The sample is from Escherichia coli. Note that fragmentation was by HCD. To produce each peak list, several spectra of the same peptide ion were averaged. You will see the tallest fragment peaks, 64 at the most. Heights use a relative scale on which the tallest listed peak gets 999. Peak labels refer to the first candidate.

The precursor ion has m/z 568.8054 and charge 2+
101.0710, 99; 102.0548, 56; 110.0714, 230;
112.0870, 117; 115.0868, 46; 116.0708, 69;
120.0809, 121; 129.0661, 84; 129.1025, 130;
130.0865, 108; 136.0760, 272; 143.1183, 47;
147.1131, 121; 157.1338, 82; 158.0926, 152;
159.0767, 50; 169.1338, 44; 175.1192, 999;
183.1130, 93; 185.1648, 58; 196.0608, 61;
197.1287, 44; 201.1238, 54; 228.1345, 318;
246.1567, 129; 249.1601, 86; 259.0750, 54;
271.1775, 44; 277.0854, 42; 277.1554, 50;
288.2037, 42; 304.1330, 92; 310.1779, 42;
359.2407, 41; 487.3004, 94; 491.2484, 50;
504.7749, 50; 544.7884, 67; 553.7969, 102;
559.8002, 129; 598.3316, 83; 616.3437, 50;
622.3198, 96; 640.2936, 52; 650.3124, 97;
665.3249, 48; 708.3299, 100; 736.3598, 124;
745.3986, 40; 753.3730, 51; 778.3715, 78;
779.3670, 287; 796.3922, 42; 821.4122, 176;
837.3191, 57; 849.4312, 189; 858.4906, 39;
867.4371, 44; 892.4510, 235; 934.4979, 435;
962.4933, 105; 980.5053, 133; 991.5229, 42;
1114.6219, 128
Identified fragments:
- y1, 175.1192
- y2, 288.2037
- y3, 359.2407
- y4, 487.3004
- y7, 796.3922
- y9^2, 504.7749
- b2, 129.0661
- b3, 228.1345
- b7, 650.3124
- b8, 778.3715
- b10, 962.4933
- y1-NH3, 158.0926
- y2-NH3, 271.1775
- y6-NH3, 708.3299
- y7-NH3, 779.3670
- y8-NH3, 892.4510
- y9-NH3, 991.5229
- a2, 101.0710
- a7, 622.3198
- a10, 934.4979
- p-H2O^2, 559.8002
- internal AS, 159.0767
- R-NH3 immonium, 112.0870
Leading candidate: GAVLASEQALR with a sodium ion in place of a proton (+21.982 Da) (unlocalised)
Match confidence: 99%
Protein: NH(3)-dependent NAD(+) synthetase (nadE, P18843); Location: 113-123